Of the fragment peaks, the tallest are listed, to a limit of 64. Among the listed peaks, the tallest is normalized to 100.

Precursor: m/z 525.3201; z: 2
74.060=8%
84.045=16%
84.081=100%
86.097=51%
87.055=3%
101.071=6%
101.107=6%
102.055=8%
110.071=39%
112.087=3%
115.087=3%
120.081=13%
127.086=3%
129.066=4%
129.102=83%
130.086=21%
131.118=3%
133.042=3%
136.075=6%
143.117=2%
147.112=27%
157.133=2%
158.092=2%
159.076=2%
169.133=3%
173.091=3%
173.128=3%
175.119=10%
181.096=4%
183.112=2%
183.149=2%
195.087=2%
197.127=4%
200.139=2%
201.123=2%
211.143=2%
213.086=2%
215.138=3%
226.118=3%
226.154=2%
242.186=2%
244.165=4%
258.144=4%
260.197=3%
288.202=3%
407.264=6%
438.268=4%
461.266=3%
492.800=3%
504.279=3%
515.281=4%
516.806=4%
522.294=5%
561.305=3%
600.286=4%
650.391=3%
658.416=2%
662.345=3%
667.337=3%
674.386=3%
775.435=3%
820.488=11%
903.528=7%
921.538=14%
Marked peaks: 74.06 -> T immonium, 84.08 -> K-NH3 immonium, 86.10 -> L/I immonium, 101.11 -> a1, 120.08 -> F immonium, 129.10 -> y1-H2O, 130.09 -> y1-NH3, 147.11 -> y1, 242.19 -> y2-H2O, 260.20 -> y2, 407.26 -> y3, 461.27 -> y8++, 504.28 -> y4-H2O, 516.81 -> precursor-NH3++, 522.29 -> y4, 650.39 -> y5, 820.49 -> y7, 903.53 -> b8, 921.54 -> y8
Ranking:
1) KTGLKDFLK, probability 99%
Modified residues: none | Formula: C49H84N12O13 | Theoretical neutral mass: 1048.6281 Da | Error: -2.3 ppm | Neutral mass: 1048.626 Da | Order not shown by the fragments: G3-L4

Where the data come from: Proteolysis was carried out with trypsin.